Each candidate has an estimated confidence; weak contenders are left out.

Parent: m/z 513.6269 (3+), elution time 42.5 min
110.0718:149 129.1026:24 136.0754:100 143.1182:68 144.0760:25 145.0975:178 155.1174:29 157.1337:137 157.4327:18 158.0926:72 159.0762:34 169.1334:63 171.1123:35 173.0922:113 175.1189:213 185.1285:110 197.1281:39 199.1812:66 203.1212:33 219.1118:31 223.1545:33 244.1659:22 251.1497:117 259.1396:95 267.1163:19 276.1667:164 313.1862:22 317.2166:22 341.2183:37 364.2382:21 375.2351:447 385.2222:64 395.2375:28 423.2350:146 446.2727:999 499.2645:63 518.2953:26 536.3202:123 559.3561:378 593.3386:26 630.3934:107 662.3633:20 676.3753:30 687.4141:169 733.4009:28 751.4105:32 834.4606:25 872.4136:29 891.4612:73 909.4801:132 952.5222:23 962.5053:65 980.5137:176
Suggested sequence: TALHIGTGTGALAVTR
Chance of being right: 99%
Modified residues: none
Calculated mass: 1537.8576 Da
Error: +0.8 ppm
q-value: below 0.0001
Neutral mass: 1537.859 Da
Fragment assignments: y1 at 175.1189, y2 at 276.1667, y3 at 375.2351, y4 at 446.2727, y5 at 559.3561, y6 at 630.3934, y7 at 687.4141, b2 at 173.0922, b4 at 423.2350, b5 at 536.3202, b6 at 593.3386, b8 at 751.4105, b10 at 909.4801, b11 at 980.5137, y1-NH3 at 158.0926, y2-NH3 at 259.1396, b7-H2O at 676.3753, b8-H2O at 733.4009, b10-H2O at 891.4612, b11-H2O at 962.5053, a2 at 145.0975, a4 at 395.2375, a11 at 952.5222, int IG-CO at 143.1182, int AL-CO at 157.1337, int GT at 159.0762, int IG at 171.1123, int AL at 185.1285, int LH-CO at 223.1545, int LH at 251.1497, int GALA at 313.1862, immonium H at 110.0718

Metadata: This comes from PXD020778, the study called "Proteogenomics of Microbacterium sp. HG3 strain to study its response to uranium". The material is from Microbacterium sp. Experimental condition: strain: HG3. The protease here was trypsin. The measurements were made on Q Exactive HF.